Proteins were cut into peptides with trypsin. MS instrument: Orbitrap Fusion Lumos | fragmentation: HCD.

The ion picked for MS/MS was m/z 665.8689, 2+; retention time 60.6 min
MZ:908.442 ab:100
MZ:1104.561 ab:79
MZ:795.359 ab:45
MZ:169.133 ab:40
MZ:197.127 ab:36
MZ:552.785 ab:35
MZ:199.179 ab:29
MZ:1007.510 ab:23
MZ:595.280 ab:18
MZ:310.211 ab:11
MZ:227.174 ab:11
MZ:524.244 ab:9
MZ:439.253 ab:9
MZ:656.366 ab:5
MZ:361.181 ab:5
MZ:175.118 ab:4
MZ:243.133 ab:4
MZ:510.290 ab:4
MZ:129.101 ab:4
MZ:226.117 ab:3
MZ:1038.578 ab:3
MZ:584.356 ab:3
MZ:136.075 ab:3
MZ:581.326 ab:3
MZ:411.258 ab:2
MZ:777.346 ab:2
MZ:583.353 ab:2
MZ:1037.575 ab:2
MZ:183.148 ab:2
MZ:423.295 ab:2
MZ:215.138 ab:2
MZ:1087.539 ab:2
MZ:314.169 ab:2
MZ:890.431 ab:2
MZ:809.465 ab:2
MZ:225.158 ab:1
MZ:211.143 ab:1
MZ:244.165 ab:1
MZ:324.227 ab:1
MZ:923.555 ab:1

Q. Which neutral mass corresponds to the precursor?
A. 1329.723 Da. Working: subtract the proton mass 1.00728 from the m/z, then multiply by 2.

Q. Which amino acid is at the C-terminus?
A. Arginine (R)

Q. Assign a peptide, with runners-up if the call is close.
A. IIPVLEAAYGER
Probability: 0.99

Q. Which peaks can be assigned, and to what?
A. [(175.118, "y(1)"), (361.181, "y(3)"), (524.244, "y(4)"), (595.280, "y(5)"), (795.359, "y(7)"), (908.442, "y(8)"), (1007.510, "y(9)"), (1104.561, "y(10)"), (552.785, "y(10)++"), (227.174, "b(2)"), (324.227, "b(3)"), (423.295, "b(4)"), (777.346, "y(7)-H2O"), (890.431, "y(8)-H2O"), (1087.539, "y(10)-NH3"), (199.179, "a(2)"), (169.133, "int. PV-CO"), (183.148, "int. IP-CO"), (197.127, "int. PV"), (211.143, "int. IP"), (215.138, "int. LE-CO"), (243.133, "int. LE"), (310.211, "int. IPV"), (314.169, "int. LEA"), (439.253, "int. PVLE"), (510.290, "int. PVLEA"), (581.326, "int. PVLEAA"), (136.075, "imm Y")]

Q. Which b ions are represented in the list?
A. b2, b3 and b4.

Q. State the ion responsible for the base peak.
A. The peak at m/z 908.442 belongs to y(8), i.e. the last 8 residues (LEAAYGER), charge 1+.